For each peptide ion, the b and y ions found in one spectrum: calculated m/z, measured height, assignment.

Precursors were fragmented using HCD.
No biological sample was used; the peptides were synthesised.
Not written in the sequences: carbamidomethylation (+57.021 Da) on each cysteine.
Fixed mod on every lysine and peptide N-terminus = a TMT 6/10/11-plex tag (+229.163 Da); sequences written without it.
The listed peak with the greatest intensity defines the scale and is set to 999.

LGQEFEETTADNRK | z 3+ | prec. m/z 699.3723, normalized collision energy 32
1. 266.692 10 "y2^2"
2. 323.714 999 "y3^2"
3. 343.254 120 "b1"
4. 376.276 100 "y1"
5. 381.227 50 "y4^2"
6. 400.276 30 "b2"
7. 416.746 20 "y5^2"
8. 517.793 170 "y7^2"
9. 528.334 60 "b3"
10. 582.315 120 "y8^2"
11. 646.420 70 "y3"
12. 646.836 30 "y9^2"
13. 657.377 180 "b4"
14. 720.370 90 "y10^2"
15. 761.447 20 "y4"
16. 784.891 50 "y11^2"
17. 804.445 100 "b5"
18. 832.484 20 "y5"
19. 848.921 30 "y12^2"
20. 860.921 30 "b13^2"
21. 877.431 250 "y13^2"
22. 933.488 140 "b6"
23. 1034.579 40 "y7"
24. 1062.531 110 "b7"
25. 1163.578 40 "b8"
26. 1264.626 20 "b9"
27. 1335.663 20 "b10"
28. 1439.733 10 "y10"
29. 1450.690 220 "b11"

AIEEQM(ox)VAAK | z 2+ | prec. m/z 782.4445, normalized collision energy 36
1. 301.207 999 "b1"
2. 376.276 809 "y1"
3. 414.291 739 "b2"
4. 447.313 689 "y2"
5. 518.350 849 "y3"
6. 543.334 769 "b3"
7. 617.418 509 "y4"
8. 672.377 749 "b4"
9. 764.454 60 "y5"
10. 800.435 679 "b5"
11. 892.512 110 "y6"
12. 947.471 200 "b6"
13. 1021.555 150 "y7"
14. 1046.539 180 "b7"
15. 1117.576 60 "b8"
16. 1150.598 110 "y8"
17. 1188.613 110 "b9"
18. 1263.682 100 "y9"

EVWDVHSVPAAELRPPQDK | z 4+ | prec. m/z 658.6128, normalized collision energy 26
1. 359.213 10 "b1"
2. 376.276 70 "y1"
3. 407.237 20 "y5^2"
4. 458.281 20 "b2"
5. 484.279 50 "y11^3"
6. 498.261 140 "b6^2"
7. 541.777 170 "b7^2"
8. 591.311 30 "b8^2"
9. 591.998 30 "y14^3"
10. 606.351 10 "y8^2"
11. 619.361 20 "y3"
12. 625.021 20 "y15^3"
13. 641.869 40 "y9^2"
14. 644.361 10 "b3"
15. 677.388 50 "y10^2"
16. 716.414 10 "y4"
17. 725.914 999 "y11^2"
18. 759.387 310 "b4"
19. 775.449 110 "y12^2"
20. 813.467 70 "y5"
21. 818.965 190 "y13^2"
22. 858.456 200 "b5"
23. 887.494 10 "y14^2"

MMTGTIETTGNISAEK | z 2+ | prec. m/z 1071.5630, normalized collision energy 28
1. 361.211 624 "b1"
2. 376.276 999 "y1"
3. 492.251 613 "b2"
4. 505.318 386 "y2"
5. 576.355 272 "y3"
6. 593.299 500 "b3"
7. 650.320 250 "b4"
8. 663.387 783 "y4"
9. 751.368 522 "b5"
10. 776.472 193 "y5"
11. 864.452 704 "b6"
12. 890.514 159 "y6"
13. 947.536 601 "y7"
14. 993.495 919 "b7"
15. 1048.584 534 "y8"
16. 1094.542 284 "b8"
17. 1149.631 488 "y9"
18. 1195.590 227 "b9"
19. 1278.674 670 "y10"
20. 1366.654 182 "b11"
21. 1391.758 272 "y11"
22. 1479.739 227 "b12"
23. 1492.806 204 "y12"
24. 1549.827 329 "y13"
25. 1650.875 295 "y14"
26. 1781.915 204 "y15"

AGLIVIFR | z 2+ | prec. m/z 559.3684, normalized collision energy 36
1. 175.119 480 "y1"
2. 301.207 100 "b1"
3. 322.187 60 "y2"
4. 358.229 80 "b2"
5. 435.271 50 "y3"
6. 471.313 300 "b3"
7. 534.340 50 "y4"
8. 584.397 779 "b4"
9. 647.424 70 "y5"
10. 683.465 999 "b5"
11. 760.508 50 "y6"
12. 796.549 430 "b6"
13. 817.529 270 "y7"
14. 943.618 170 "b7"

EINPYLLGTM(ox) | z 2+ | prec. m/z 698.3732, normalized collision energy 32
1. 166.053 569 "y1"
2. 267.101 260 "y2"
3. 324.122 180 "y3"
4. 359.213 80 "b1"
5. 437.206 110 "y4"
6. 472.297 140 "b2"
7. 550.291 20 "y5"
8. 586.340 849 "b3"
9. 683.393 80 "b4"
10. 810.407 10 "y7"
11. 846.456 759 "b5"
12. 959.540 999 "b6"
13. 1072.624 470 "b7"
14. 1129.646 130 "b8"
15. 1230.693 30 "b9"

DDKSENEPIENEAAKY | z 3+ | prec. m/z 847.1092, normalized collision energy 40
1. 182.081 20 "y1"
2. 345.197 430 "b1"
3. 409.245 110 "b3^2"
4. 452.761 170 "b4^2"
5. 460.224 779 "b2"
6. 517.282 460 "b5^2"
7. 539.339 619 "y2"
8. 574.303 859 "b6^2"
9. 610.376 559 "y3"
10. 638.825 999 "b7^2"
11. 681.413 509 "y4"
12. 687.351 769 "b8^2"
13. 743.893 170 "b9^2"
14. 808.414 130 "b10^2"
15. 810.456 180 "y5"
16. 865.436 70 "b11^2"
17. 904.514 70 "b4"
18. 924.499 220 "y6"
19. 929.957 50 "b12^2"
20. 965.476 30 "b13^2"
21. 1033.557 60 "b5"
22. 1040.552 10 "y14^2"
23. 1053.541 180 "y7"
24. 1147.599 140 "b6"
25. 1166.625 50 "y8"
26. 1263.678 120 "y9"
27. 1276.642 120 "b7"
28. 1392.721 20 "y10"

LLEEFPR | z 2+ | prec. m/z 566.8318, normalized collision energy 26
1. 175.119 170 "y1"
2. 272.172 130 "y2"
3. 343.254 250 "b1"
4. 419.240 869 "y3"
5. 456.338 110 "b2"
6. 548.283 529 "y4"
7. 585.381 500 "b3"
8. 677.325 80 "y5"
9. 714.424 999 "b4"
10. 790.409 300 "y6"
11. 861.492 609 "b5"
12. 958.545 80 "b6"

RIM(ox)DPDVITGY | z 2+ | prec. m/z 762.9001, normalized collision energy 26
1. 182.081 220 "y1"
2. 239.103 210 "y2"
3. 340.150 310 "y3"
4. 386.271 40 "b1"
5. 453.234 80 "y4"
6. 487.252 899 "b6^2"
7. 536.787 579 "b7^2"
8. 552.303 30 "y5"
9. 593.329 929 "b8^2"
10. 643.852 719 "b9^2"
11. 646.391 40 "b3"
12. 672.363 509 "b10^2"
13. 761.418 999 "b4"
14. 764.383 629 "y7"
15. 973.497 180 "b6"
16. 1072.566 350 "b7"
17. 1185.650 410 "b8"
18. 1286.698 40 "b9"
19. 1343.719 30 "b10"

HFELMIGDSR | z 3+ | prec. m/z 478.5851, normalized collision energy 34
1. 175.119 60 "y1"
2. 184.118 20 "b1^2"
3. 257.652 100 "b2^2"
4. 262.151 999 "y2"
5. 274.145 30 "y5^2"
6. 322.174 699 "b3^2"
7. 367.229 529 "b1"
8. 377.178 50 "y3"
9. 378.716 509 "b4^2"
10. 434.199 599 "y4"
11. 444.236 20 "b5^2"
12. 514.298 190 "b2"
13. 547.283 599 "y5"
14. 643.340 699 "b3"
15. 678.324 360 "y6"
16. 756.424 380 "b4"
17. 791.408 130 "y7"
18. 887.465 140 "b5"
19. 920.451 20 "y8"

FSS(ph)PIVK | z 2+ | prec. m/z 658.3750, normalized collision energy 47
1. 376.276 999 "y1"
2. 377.239 629 "b1"
3. 464.271 270 "b2"
4. 475.344 609 "y2"
5. 588.428 70 "y3"
6. 685.481 330 "y4"

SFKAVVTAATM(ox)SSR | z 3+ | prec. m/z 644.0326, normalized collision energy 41
1. 175.119 539 "y1"
2. 262.151 220 "y2"
3. 317.202 370 "b1"
4. 349.183 190 "y3"
5. 411.268 360 "b3^2"
6. 446.786 949 "b4^2"
7. 470.232 779 "y9^2"
8. 496.321 999 "b5^2"
9. 545.855 649 "b6^2"
10. 596.379 669 "b7^2"
11. 631.897 559 "b8^2"
12. 667.416 440 "b9^2"
13. 717.940 130 "b10^2"
14. 821.529 60 "b3"
15. 834.973 50 "b12^2"
16. 840.388 30 "y8"
17. 892.566 60 "b4"
18. 991.634 100 "b5"
19. 1090.703 40 "b6"

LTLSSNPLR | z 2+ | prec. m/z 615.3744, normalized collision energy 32
1. 175.119 872 "y1"
2. 343.254 489 "b1"
3. 385.256 149 "y3"
4. 444.302 191 "b2"
5. 499.299 42 "y4"
6. 557.386 234 "b3"
7. 586.331 191 "y5"
8. 673.363 191 "y6"
9. 786.447 191 "y7"
10. 845.493 999 "b6"
11. 887.495 786 "y8"
12. 942.546 106 "b7"
13. 1055.630 361 "b8"